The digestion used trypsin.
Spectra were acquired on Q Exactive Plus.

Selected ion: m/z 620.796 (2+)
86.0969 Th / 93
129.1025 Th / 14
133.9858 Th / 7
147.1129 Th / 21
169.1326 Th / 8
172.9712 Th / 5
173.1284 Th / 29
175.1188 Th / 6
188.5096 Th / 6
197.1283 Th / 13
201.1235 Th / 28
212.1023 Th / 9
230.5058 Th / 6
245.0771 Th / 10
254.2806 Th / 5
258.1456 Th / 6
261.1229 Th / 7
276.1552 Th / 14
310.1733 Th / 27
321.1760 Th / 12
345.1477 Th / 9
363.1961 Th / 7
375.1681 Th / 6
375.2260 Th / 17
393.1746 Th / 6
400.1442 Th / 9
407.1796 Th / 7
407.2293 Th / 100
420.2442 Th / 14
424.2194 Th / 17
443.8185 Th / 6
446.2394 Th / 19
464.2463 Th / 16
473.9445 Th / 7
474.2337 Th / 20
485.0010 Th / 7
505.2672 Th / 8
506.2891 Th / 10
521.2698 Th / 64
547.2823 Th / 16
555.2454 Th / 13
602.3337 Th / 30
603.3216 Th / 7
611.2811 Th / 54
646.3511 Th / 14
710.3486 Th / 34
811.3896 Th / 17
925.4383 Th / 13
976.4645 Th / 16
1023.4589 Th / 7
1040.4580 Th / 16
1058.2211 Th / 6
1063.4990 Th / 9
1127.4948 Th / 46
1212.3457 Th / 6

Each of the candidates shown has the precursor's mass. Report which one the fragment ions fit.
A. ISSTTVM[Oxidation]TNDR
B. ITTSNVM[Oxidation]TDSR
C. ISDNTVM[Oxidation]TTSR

C fits best. Count of matched b and y ions: 4 for A, 2 for B and 10 for C.

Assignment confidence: very high
Peaks accounted for:
86.0969: immonium L/I
611.2811: y5
1127.4948: y10
710.3486: y6
173.1284: a2
201.1235: b2
446.2394: y4-H2O
811.3896: y7
976.4645: y9-CH4SO
464.2463: y4
1040.4580: y9
547.2823: y5-CH4SO
646.3511: y6-CH4SO
925.4383: y8
555.2454: y10-H2O²⁺
1063.4990: y10-CH4SO
363.1961: y3
175.1188: y1